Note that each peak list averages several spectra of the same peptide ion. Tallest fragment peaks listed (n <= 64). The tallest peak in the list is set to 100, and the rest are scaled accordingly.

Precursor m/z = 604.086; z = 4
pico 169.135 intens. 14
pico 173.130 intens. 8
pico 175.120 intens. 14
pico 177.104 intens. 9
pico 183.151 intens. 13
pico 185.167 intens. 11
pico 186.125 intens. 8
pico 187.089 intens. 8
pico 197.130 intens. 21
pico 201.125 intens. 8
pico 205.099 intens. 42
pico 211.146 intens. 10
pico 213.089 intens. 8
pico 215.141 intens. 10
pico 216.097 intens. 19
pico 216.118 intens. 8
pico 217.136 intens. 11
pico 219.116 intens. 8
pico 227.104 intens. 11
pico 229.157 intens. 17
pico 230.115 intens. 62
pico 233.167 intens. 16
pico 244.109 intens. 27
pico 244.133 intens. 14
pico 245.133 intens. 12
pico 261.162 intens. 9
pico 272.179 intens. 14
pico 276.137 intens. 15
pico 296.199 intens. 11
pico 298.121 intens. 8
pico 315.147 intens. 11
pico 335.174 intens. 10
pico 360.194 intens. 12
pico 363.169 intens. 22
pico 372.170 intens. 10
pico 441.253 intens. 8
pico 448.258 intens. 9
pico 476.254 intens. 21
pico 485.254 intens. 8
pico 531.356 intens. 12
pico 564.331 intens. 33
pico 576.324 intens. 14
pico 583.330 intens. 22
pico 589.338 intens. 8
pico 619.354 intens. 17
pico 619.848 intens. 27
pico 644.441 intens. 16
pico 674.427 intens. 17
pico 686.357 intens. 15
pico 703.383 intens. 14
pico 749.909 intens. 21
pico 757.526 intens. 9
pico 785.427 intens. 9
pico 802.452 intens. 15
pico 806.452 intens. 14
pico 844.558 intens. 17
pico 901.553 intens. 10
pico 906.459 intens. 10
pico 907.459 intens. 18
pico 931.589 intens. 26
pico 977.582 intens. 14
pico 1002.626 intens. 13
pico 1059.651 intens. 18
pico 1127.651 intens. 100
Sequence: SGAFILNVLGWQPENIASQLKK [fairly confident, 90%]
Elemental formula: C111H177N29O31 | Calculated mass: 2412.3165 Da | Stretches of unproven order: S1-A3, G10-Q12, P13-E14, N15-I16, A17-K22
Fragment annotation:
pico 169.135 intens. 14 [?]
pico 173.130 intens. 8 [?]
pico 175.120 intens. 14 [?]
pico 177.104 intens. 9 [?]
pico 183.151 intens. 13 [?]
pico 185.167 intens. 11 [?]
pico 186.125 intens. 8 [?]
pico 187.089 intens. 8 [?]
pico 197.130 intens. 21 [?]
pico 201.125 intens. 8 [?]
pico 205.099 intens. 42 [?]
pico 211.146 intens. 10 [?]
pico 213.089 intens. 8 [?]
pico 215.141 intens. 10 [?]
pico 216.097 intens. 19 [b3]
pico 216.118 intens. 8 [?]
pico 217.136 intens. 11 [?]
pico 219.116 intens. 8 [?]
pico 227.104 intens. 11 [?]
pico 229.157 intens. 17 [?]
pico 230.115 intens. 62 [?]
pico 233.167 intens. 16 [?]
pico 244.109 intens. 27 [?]
pico 244.133 intens. 14 [?]
pico 245.133 intens. 12 [?]
pico 261.162 intens. 9 [?]
pico 272.179 intens. 14 [?]
pico 276.137 intens. 15 [int. GAF]
pico 296.199 intens. 11 [?]
pico 298.121 intens. 8 [?]
pico 315.147 intens. 11 [?]
pico 335.174 intens. 10 [a4]
pico 360.194 intens. 12 [?]
pico 363.169 intens. 22 [b4]
pico 372.170 intens. 10 [int. GWQ]
pico 441.253 intens. 8 [?]
pico 448.258 intens. 9 [a5]
pico 476.254 intens. 21 [b5]
pico 485.254 intens. 8 [int. LGWQ]
pico 531.356 intens. 12 [?]
pico 564.331 intens. 33 [y10^2]
pico 576.324 intens. 14 [?]
pico 583.330 intens. 22 [?]
pico 589.338 intens. 8 [b6]
pico 619.354 intens. 17 [y11-H2O^2]
pico 619.848 intens. 27 [y11-NH3^2]
pico 644.441 intens. 16 [?]
pico 674.427 intens. 17 [y6]
pico 686.357 intens. 15 [b7-NH3]
pico 703.383 intens. 14 [b7]
pico 749.909 intens. 21 [y13^2]
pico 757.526 intens. 9 [?]
pico 785.427 intens. 9 [b8-NH3]
pico 802.452 intens. 15 [b8]
pico 806.452 intens. 14 [y14^2]
pico 844.558 intens. 17 [?]
pico 901.553 intens. 10 [y8]
pico 906.459 intens. 10 [?]
pico 907.459 intens. 18 [?]
pico 931.589 intens. 26 [?]
pico 977.582 intens. 14 [?]
pico 1002.626 intens. 13 [?]
pico 1059.651 intens. 18 [?]
pico 1127.651 intens. 100 [y10]

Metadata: Derived from Escherichia coli. The peptide ions were fragmented by HCD.